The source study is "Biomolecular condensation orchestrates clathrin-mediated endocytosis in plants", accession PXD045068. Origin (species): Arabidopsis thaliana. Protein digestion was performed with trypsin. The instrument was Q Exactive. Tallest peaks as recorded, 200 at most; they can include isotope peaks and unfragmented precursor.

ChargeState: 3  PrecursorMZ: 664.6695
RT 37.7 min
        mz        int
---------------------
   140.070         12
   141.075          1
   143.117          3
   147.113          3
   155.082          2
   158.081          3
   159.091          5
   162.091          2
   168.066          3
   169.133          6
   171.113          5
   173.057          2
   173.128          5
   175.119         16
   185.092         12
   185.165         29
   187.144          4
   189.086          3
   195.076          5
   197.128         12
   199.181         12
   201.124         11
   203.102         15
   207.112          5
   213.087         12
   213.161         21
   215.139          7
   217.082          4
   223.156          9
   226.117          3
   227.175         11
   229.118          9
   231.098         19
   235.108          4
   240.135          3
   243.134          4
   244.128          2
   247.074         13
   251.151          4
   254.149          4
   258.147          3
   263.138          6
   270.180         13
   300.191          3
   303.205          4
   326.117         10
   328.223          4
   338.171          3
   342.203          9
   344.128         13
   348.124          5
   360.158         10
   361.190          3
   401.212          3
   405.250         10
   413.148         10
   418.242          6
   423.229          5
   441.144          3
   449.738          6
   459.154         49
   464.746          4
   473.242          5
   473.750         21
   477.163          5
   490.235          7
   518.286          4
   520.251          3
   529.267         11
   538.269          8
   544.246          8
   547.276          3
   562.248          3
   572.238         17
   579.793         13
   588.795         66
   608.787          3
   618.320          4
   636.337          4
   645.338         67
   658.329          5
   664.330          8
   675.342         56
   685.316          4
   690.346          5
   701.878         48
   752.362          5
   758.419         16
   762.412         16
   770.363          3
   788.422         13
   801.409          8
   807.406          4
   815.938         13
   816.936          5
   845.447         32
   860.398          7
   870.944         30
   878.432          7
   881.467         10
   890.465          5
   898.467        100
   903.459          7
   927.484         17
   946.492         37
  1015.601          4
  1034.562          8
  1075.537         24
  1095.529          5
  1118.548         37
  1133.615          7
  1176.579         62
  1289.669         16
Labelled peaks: 175.119 [y1], 418.242 [y3], 547.276 [y4], 618.320 [y5], 675.342 [y6], 338.171 [y6²⁺], 788.422 [y7], 845.447 [y8], 423.229 [y8²⁺], 946.492 [y9], 473.750 [y9²⁺], 1075.537 [y10], 538.269 [y10²⁺], 1176.579 [y11], 588.795 [y11²⁺], 1289.669 [y12], 645.338 [y12²⁺], 701.878 [y13²⁺], 758.419 [y14²⁺], 815.938 [y15²⁺], 881.467 [y16²⁺], 231.098 [b2], 477.163 [b4], 401.212 [y3-NH3], 529.267 [y4-H2O], 464.746 [y9-H2O²⁺], 579.793 [y11-H2O²⁺], 636.337 [y12-H2O²⁺], 213.087 [b2-H2O], 344.128 [b3-H2O], 459.154 [b4-H2O], 572.238 [b5-H2O], 685.316 [b6-H2O], 203.102 [a2], 143.117 [GI-CO internal], 171.113 [GI internal], 187.144 [IT-CO internal], 197.128 [IT-H2O internal], 199.181 [LL-CO internal], 201.124 [DL-CO internal], 215.139 [IT internal], 227.175 [LL internal], 229.118 [DL internal], 240.135 [EK-H2O internal], 244.128 [KD internal], 247.074 [MD internal], 258.147 [EK internal], 328.223 [LIT internal], 342.203 [DLL internal], 348.124 [TMD internal], 360.158 [MDL internal], 473.242 [MDLL internal]
Sequence: ETMDLLITETGIGAEKDR
ID confidence: 0.99
Also possible: nothing close
Intensity explained: 60%
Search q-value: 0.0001
Measured neutral mass: 1990.987 Da